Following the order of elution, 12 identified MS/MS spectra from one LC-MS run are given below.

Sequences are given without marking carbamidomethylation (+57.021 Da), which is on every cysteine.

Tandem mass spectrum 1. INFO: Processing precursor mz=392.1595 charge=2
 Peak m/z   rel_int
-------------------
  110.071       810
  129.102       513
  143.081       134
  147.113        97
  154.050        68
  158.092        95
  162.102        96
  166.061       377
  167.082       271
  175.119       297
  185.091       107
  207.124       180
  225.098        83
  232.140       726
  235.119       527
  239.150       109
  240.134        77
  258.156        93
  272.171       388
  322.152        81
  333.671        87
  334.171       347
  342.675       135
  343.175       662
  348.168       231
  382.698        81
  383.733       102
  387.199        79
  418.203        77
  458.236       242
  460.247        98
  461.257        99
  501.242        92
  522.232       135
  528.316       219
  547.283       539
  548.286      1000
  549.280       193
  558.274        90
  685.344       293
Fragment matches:
m/z 158.092: y1-NH3
m/z 175.119: y1
m/z 232.140: y2
m/z 418.203: y4
m/z 501.242: y5-CH4SO
Candidates:
* M(+15.99)AM(+15.99)DAGR | 90%
Calculated monoisotopic mass: 782.3051 Da; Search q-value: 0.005; Taxon: Mus musculus; Order not fixed by the main ion series: M1-M3, D4-A5

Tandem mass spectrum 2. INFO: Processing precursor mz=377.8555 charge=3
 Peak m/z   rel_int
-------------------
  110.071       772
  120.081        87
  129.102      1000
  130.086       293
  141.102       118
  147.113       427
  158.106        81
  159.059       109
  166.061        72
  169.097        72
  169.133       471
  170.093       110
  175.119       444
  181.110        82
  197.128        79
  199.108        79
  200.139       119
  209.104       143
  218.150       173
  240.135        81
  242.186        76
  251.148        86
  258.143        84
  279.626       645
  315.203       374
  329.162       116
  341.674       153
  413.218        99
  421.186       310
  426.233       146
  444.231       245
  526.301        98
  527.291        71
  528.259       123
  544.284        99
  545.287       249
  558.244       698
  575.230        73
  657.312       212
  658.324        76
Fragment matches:
m/z 129.102: y1-H2O
m/z 130.086: y1-NH3
m/z 147.113: y1
m/z 158.106: y3²⁺
m/z 200.139: y2-H2O
m/z 218.150: y2
m/z 242.186: b2
m/z 315.203: y3
m/z 426.233: b4-H2O
Candidates:
* LKSDEDEPAK | 90%
Calculated monoisotopic mass: 1130.5455 Da; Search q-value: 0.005; Taxon: Mus musculus; Order not fixed by the main ion series: L1-K2, S3-E7

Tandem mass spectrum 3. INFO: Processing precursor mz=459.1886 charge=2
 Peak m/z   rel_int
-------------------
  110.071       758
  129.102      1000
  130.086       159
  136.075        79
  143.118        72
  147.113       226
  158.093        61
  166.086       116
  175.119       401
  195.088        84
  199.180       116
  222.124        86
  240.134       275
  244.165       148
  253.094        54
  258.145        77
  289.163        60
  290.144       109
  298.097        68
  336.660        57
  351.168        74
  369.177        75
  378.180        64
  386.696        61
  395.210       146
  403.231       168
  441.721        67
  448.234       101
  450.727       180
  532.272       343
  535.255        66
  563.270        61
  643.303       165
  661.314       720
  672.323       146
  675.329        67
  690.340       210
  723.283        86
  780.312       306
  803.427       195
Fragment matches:
m/z 110.071: immonium H
m/z 158.093: y1-NH3
m/z 175.119: y1
m/z 195.088: b2
m/z 448.234: y3
m/z 780.312: y6
Candidates:
* HGCDICR | 99%
Calculated monoisotopic mass: 916.3644 Da; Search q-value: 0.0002; Taxon: Mus musculus; Order not fixed by the main ion series: C3-D4, I5-C6

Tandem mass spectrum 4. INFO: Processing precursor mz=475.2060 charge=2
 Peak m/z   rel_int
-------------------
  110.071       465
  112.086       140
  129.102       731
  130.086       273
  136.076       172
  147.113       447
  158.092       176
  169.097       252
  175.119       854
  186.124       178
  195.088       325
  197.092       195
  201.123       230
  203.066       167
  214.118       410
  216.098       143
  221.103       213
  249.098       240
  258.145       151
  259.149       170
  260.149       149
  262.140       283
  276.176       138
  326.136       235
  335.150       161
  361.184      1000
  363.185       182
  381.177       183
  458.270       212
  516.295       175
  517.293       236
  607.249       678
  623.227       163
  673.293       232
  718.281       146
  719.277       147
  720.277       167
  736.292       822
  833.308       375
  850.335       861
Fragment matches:
m/z 112.086: immonium R-NH3
m/z 158.092: y1-NH3
m/z 175.119: y1
m/z 186.124: a2
m/z 197.092: b2-NH3
m/z 214.118: b2
m/z 326.136: b3-NH3
m/z 361.184: y3
m/z 607.249: y5
m/z 718.281: y6-H2O
m/z 736.292: y6
m/z 833.308: y7-NH3
m/z 850.335: y7
Candidates:
* VNEMDGER | 99%
Calculated monoisotopic mass: 948.3971 Da; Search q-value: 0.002; Taxon: Mus musculus; Order not fixed by the main ion series: M4-D5, G6-E7

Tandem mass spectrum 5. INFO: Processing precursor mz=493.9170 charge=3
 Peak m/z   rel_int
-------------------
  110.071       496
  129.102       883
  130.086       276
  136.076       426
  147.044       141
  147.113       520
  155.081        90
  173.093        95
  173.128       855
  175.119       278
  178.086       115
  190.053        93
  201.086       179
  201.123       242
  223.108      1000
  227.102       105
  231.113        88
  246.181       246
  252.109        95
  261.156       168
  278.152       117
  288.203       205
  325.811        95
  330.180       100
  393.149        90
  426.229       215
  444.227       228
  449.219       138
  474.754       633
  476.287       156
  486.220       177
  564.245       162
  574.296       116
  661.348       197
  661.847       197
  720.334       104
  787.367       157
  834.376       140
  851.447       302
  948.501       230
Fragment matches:
m/z 110.071: immonium H
m/z 173.128: a2
m/z 175.119: y1
m/z 201.123: b2
m/z 278.152: y4²⁺
m/z 426.229: y7²⁺
m/z 474.754: y8²⁺
m/z 851.447: y7
m/z 948.501: y8
Candidates:
* TVAEMPPAQDHKR | 90%
Calculated monoisotopic mass: 1478.7300 Da; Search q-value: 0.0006; Taxon: Mus musculus; Order not fixed by the main ion series: T1-V2, A3-M5, P7-Q9, D10-K12

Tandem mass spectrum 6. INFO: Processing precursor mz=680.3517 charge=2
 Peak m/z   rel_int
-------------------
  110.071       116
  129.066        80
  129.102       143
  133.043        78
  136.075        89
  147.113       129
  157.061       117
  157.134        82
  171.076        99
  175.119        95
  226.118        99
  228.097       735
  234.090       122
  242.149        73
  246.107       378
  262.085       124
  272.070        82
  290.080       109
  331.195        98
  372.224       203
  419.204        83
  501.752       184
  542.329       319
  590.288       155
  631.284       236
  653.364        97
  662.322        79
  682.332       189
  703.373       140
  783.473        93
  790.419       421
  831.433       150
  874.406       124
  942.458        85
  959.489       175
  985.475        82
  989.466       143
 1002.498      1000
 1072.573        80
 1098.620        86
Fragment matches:
m/z 129.102: y1-H2O
m/z 133.043: a1
m/z 147.113: y1
m/z 234.090: a2
m/z 262.085: b2
m/z 542.329: y5
m/z 653.364: y6-NH3
m/z 783.473: y7
m/z 1098.620: y10
Candidates:
* CTSEVIQPNLAK | 90%
Calculated monoisotopic mass: 1358.6864 Da; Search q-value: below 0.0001; Taxon: Mus musculus; Order not fixed by the main ion series: C1-T2, S3-V5, I6-Q7, P8-A11
Probably mixed in: ECIQQLAENTR, 2+, precursor 681.32. Ions: y1 175.119, b2 290.080, y5 590.288, y6 703.373, y7 831.433, y8 959.489, y9 1072.573

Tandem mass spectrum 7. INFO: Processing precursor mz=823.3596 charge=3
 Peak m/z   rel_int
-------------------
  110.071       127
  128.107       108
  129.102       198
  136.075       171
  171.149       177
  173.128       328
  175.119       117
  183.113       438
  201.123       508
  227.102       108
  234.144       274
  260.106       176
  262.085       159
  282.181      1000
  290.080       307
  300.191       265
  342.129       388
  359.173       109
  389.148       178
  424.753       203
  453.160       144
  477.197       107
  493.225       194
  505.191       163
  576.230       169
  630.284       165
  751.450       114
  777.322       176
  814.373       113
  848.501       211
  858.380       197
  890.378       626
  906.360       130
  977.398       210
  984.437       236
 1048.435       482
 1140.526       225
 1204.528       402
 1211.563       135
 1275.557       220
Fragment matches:
m/z 110.071: immonium H
m/z 129.102: y1-H2O
m/z 136.075: immonium Y
m/z 173.128: a2
m/z 183.113: b2-H2O
m/z 201.123: b2
m/z 227.102: internal EP
m/z 234.144: y2
m/z 260.106: internal VC
m/z 262.085: internal CE-CO
m/z 282.181: b3-H2O
m/z 290.080: internal CE
m/z 300.191: b3
m/z 342.129: internal PED
m/z 359.173: internal VVC
m/z 389.148: internal VCE
m/z 493.225: y5
m/z 505.191: internal PEDY
m/z 576.230: internal PEDYA
m/z 630.284: y6
m/z 777.322: y7
m/z 858.380: y17-CH4SO²⁺
m/z 890.378: y17²⁺
m/z 906.360: y8
m/z 977.398: y9
m/z 984.437: y10-CH4SO
m/z 1048.435: y10
m/z 1140.526: y12-CH4SO
m/z 1204.528: y12
m/z 1211.563: y13-CH4SO
m/z 1275.557: y13
Candidates:
* VTVVCEPEDYAGVAAEM(+15.99)HGSDSK isolated at M+1 | 90%
Calculated monoisotopic mass: 2466.0679 Da; Order not fixed by the main ion series: V1-T2, V4-E6, P7-Y10, G12-V13, G19-D21, S22-K23

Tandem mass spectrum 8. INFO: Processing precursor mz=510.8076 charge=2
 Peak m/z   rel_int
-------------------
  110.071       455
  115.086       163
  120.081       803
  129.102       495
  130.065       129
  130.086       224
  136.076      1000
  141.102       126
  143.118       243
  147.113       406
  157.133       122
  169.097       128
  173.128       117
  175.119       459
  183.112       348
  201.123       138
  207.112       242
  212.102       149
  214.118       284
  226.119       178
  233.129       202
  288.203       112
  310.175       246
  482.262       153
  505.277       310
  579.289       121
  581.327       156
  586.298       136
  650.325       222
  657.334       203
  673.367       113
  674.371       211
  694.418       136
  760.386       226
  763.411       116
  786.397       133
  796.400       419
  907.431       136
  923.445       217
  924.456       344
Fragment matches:
m/z 129.102: y1-H2O
m/z 130.086: y1-NH3
m/z 136.076: immonium Y
m/z 147.113: y1
m/z 214.118: b2
m/z 310.175: b3-NH3
m/z 482.262: y4
m/z 581.327: y5
m/z 694.418: y6
Candidates:
* VNIIVYATK | 99%
Calculated monoisotopic mass: 1019.6015 Da; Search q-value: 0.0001; Taxon: Mus musculus; Order not fixed by the main ion series: V1-N2, Y6-T8
Probably mixed in: HADVGVALLANAPER, 3+, precursor 511.61. Ions: y1 175.119, b6 579.289, y5 586.298, b7 650.325, y6 657.334, b8 763.411

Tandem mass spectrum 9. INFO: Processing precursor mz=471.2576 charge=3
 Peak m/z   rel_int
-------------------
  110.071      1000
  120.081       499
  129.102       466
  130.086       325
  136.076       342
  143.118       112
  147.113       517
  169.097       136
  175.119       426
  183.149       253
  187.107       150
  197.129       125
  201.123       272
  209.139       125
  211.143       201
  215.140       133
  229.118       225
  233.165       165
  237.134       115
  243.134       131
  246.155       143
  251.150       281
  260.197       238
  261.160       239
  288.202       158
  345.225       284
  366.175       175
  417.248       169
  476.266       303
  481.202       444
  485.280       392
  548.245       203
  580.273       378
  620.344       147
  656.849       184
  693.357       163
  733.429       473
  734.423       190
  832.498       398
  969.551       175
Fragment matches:
m/z 110.071: immonium H
m/z 129.102: y1-H2O
m/z 130.086: y1-NH3
m/z 147.113: y1
m/z 187.107: a2
m/z 201.123: internal SL
m/z 209.139: internal HV-CO
m/z 229.118: internal DI
m/z 237.134: internal HV
m/z 251.150: internal IH
m/z 260.197: y2
m/z 366.175: internal DIH
m/z 481.202: internal DDIH
m/z 485.280: y8²⁺
m/z 580.273: b5
m/z 620.344: y5
m/z 656.849: y11²⁺
m/z 733.429: y6
m/z 832.498: y7
m/z 969.551: y8
Candidates:
* VDDIHVICSLLK | 99%
Calculated monoisotopic mass: 1410.7541 Da; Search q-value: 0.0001; Taxon: Mus musculus; Order not fixed by the main ion series: D2-I4, C8-L10

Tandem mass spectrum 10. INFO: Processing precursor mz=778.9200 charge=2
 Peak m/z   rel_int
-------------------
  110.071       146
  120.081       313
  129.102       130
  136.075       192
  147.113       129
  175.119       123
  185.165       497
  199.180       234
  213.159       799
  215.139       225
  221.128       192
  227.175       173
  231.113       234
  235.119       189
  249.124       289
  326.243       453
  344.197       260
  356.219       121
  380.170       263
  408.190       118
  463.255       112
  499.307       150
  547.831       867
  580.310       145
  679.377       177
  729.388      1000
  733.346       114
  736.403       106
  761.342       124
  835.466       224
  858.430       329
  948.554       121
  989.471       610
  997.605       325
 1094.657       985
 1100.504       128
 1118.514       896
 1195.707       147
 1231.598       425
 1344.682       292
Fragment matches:
m/z 175.119: y1
m/z 185.165: a2
m/z 199.180: internal IL-CO
m/z 213.159: b2
m/z 227.175: internal IL
m/z 326.243: b3
m/z 356.219: internal LIE
m/z 729.388: y7
m/z 858.430: y8
m/z 989.471: y9
m/z 1100.504: y10-H2O
m/z 1118.514: y10
m/z 1231.598: y11
m/z 1344.682: y12
Candidates:
* VILIEMEPLGEASR | 99%
Calculated monoisotopic mass: 1555.8280 Da; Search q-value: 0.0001; Taxon: Mus musculus; Order not fixed by the main ion series: V1-I2, P8-S13
Probably mixed in: FTITPPSAQVVGVLK, 2+, precursor 778.95. Ions: y1 147.113, b2 249.124, b4 463.255, y10 997.605, y11 1094.657, y12 1195.707

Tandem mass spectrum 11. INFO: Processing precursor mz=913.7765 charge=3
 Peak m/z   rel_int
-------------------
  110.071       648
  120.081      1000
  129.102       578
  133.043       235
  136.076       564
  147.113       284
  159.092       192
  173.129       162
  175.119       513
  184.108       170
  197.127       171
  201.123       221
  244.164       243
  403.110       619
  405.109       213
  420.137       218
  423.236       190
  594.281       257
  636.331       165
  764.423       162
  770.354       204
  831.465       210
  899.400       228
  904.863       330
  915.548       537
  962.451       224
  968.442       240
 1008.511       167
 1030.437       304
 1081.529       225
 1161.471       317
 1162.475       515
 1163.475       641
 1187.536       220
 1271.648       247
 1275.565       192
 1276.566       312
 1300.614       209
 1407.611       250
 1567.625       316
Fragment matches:
m/z 110.071: immonium H
m/z 120.081: immonium F
m/z 129.102: y1-H2O
m/z 136.076: immonium Y
m/z 147.113: y1
m/z 201.123: a2
m/z 594.281: b5
m/z 968.442: y7
m/z 1081.529: y8
m/z 1187.536: b10
m/z 1300.614: b11
Candidates:
* LDDIHPFYADLMNILYDKDHYK | 90%
Calculated monoisotopic mass: 2738.3050 Da; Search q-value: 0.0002; Taxon: Mus musculus; Order not fixed by the main ion series: L1-H5, P6-D10, M12-I14, Y16-Y21

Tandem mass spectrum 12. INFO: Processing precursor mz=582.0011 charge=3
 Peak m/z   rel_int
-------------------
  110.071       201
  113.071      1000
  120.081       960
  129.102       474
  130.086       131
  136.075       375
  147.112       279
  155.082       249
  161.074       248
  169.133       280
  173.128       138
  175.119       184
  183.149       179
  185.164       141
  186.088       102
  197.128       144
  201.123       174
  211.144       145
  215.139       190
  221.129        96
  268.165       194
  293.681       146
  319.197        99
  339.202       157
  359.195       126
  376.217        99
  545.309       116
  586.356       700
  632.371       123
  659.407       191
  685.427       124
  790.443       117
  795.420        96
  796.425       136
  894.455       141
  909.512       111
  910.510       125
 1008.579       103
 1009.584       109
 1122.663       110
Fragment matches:
m/z 120.081: immonium F
m/z 129.102: y1-H2O
m/z 130.086: y1-NH3
m/z 147.112: y1
m/z 293.681: y5²⁺
m/z 339.202: internal PIQ
m/z 359.195: b4
m/z 376.217: y3
m/z 586.356: y5
m/z 685.427: y6
Candidates:
* GSLTFEPLTLVPIQTK | 90%
Calculated monoisotopic mass: 1742.9818 Da; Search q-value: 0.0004; Taxon: Mus musculus; Order not fixed by the main ion series: G1-T4, F5-L10, P12-I13, Q14-T15

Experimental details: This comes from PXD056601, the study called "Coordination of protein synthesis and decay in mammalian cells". Sample source (organism): Mus musculus. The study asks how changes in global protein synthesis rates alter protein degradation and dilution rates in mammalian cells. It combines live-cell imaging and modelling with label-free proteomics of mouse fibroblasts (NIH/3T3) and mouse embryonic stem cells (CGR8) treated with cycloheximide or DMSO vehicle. Protease for the digest: trypsin. Instrument: Orbitrap Exploris 480, HCD.